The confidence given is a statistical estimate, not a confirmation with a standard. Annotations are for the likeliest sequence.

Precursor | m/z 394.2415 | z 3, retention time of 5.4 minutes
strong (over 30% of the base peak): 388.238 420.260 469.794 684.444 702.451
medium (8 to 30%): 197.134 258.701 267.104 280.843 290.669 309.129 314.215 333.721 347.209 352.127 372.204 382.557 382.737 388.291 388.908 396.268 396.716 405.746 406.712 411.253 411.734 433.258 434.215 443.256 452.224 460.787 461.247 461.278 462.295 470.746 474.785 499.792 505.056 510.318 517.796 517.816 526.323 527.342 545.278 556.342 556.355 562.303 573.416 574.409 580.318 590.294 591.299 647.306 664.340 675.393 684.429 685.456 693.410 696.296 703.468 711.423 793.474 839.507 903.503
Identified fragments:
  258.701 y4^2
  388.238 precursor-H2O^3
  388.291 y3
  411.253 y7-H2O^2
  420.260 y7^2
  452.224 internal-HEGK
  460.787 y8-H2O^2
  461.247 b4-H2O
  461.278 y8-NH3^2
  469.794 y8^2
  517.796 b9^2
  517.816 y9-NH3^2
  573.416 y5
  590.294 b5-H2O
  647.306 b6-H2O
  684.444 y6-H2O
  702.451 y6
  839.507 y7
  903.503 b8-H2O
ID: EIVHEGKKIK
Probability: 0.99
Chemical formula: C53H93N15O15; Theoretical neutral mass: 1179.6976 Da; Matched intensity: 47%; Backbone bonds with an ion: 7 of 9; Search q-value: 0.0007; Organism: Mus musculus; Neutral mass: 1179.703 Da; Order not fixed by the main ion series: E1-I2, K8-I9

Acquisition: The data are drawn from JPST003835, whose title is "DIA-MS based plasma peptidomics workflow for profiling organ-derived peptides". Species: Mus musculus. Experimental condition: material: liver; extract: endogenous peptide extract. Which protease was used? None; the peptides were measured undigested. Acquisition was done on timsTOF HT.